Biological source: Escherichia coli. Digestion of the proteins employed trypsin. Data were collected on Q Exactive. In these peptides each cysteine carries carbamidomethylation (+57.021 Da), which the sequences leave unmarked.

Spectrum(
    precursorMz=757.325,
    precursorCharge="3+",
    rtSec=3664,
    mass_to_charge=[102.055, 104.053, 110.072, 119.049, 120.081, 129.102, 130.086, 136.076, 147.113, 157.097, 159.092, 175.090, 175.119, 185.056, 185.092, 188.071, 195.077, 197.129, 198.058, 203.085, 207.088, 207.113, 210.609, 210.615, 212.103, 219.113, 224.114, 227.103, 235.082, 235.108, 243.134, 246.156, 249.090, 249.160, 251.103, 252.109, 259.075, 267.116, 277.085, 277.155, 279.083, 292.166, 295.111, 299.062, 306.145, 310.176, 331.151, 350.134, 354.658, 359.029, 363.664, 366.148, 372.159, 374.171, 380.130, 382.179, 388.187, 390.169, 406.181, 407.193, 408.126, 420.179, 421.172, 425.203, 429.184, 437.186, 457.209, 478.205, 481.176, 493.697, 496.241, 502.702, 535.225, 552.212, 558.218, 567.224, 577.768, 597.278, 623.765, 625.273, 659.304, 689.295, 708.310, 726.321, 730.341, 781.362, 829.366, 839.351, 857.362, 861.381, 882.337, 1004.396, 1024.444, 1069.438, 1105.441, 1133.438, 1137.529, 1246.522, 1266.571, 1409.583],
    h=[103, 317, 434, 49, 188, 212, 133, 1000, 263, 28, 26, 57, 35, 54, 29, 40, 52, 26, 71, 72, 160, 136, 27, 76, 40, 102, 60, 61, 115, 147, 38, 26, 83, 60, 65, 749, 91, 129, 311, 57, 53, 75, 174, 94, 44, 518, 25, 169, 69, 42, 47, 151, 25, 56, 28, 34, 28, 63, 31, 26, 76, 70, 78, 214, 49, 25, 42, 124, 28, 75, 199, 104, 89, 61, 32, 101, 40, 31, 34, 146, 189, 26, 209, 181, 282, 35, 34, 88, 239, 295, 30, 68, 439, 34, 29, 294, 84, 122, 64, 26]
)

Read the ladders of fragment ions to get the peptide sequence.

The precursor, m/z 757.325 with charge state 3+, has neutral mass 2268.953 Da.

From a start of water plus a proton (19.018), the y ions read from the C-terminal end:
y1 147.113: +128.095 = K
y2 310.176: +163.063 = Y
y3 425.203: +115.027 = D
y4 496.241: +71.038 = A
y5 659.304: +163.063 = Y
y6 730.341: +71.037 = A
y7 861.381: +131.040 = M
y8 1024.444: +163.063 = Y
y9 1137.529: +113.085 = L/I
y10 1266.571: +129.042 = E
Spacing between the final y ion and MH+: 1003.39 = a stretch that the mass alone does not identify

Starting from a proton (1.007), the b series reads from the N-terminus:
b2 252.109: +251.102 = a gap, perhaps H + N
b4 478.205: +226.096 = a gap, perhaps E + P
b5 625.273: +147.068 = F
b6 726.321: +101.048 = T
b7 857.362: +131.041 = M
b8 1004.396: +147.034 = M(+15.99)
b9 1133.438: +129.042 = E
b10 1246.522: +113.084 = L/I
b11 1409.583: +163.061 = Y

That gives <gap 251.102><gap 226.096>FTMM(ox)ELYMAYADYK; these steps do not settle the rest. L = Leu or Ile.

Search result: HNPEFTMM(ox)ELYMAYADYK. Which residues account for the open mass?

Gap 251.102 -> HN (251.102)
Gap 226.096 -> PE (226.095)
Whole peptide: calculated 2268.953 Da, measured 2268.953.

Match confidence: almost certain
Assigned peaks: 102.055 immonium E | 104.053 immonium M | 110.072 immonium H | 120.081 immonium F | 129.102 y1-H2O | 130.086 y1-NH3 | 136.076 immonium Y | 147.113 y1 | 175.090 internal MA-CO | 203.085 internal MA | 207.113 internal AY-CO | 212.103 internal NP | 224.114 a2 | 227.103 internal PE | 235.082 b2-NH3 | 235.108 internal AY | 243.134 internal EL | 249.090 internal M(ox)E-CO | 249.160 internal LY-CO | 252.109 b2 | 259.075 internal M(ox)E-H2O | 267.116 internal YM-CO | 277.085 internal M(ox)E | 277.155 internal LY | 279.083 internal MM(ox) | 292.166 y2-H2O | 295.111 internal YM | 306.145 internal AYA | 310.176 y2 | 331.151 b3-H2O | 350.134 internal YAD | 354.658 b6-H2O 2+ | 363.664 b6 2+ | 366.148 internal YMA | 372.159 internal M(ox)EL-H2O | 374.171 internal PEF | 380.130 internal TMM(ox) | 390.169 internal M(ox)EL | 407.193 y3-H2O | 408.126 internal MM(ox)E | 420.179 b7-H2O 2+ | 421.172 internal AYAD | 425.203 y3 | 429.184 b7 2+ | 437.186 internal MAYA | 478.205 b4 | 493.697 b8-H2O 2+ | 496.241 y4 | 502.702 b8 2+ | 558.218 b9-H2O 2+ | 567.224 b9 2+ | 597.278 a5 | 623.765 b10 2+ | 625.273 b5 | 659.304 y5 | 708.310 b6-H2O | 726.321 b6 | 730.341 y6 | 829.366 a7 | 839.351 b7-H2O | 857.362 b7 | 861.381 y7 | 1004.396 b8 | 1024.444 y8 | 1069.438 b9-CH4SO | 1105.441 a9 | 1133.438 b9 | 1137.529 y9 | 1246.522 b10 | 1266.571 y10 | 1409.583 b11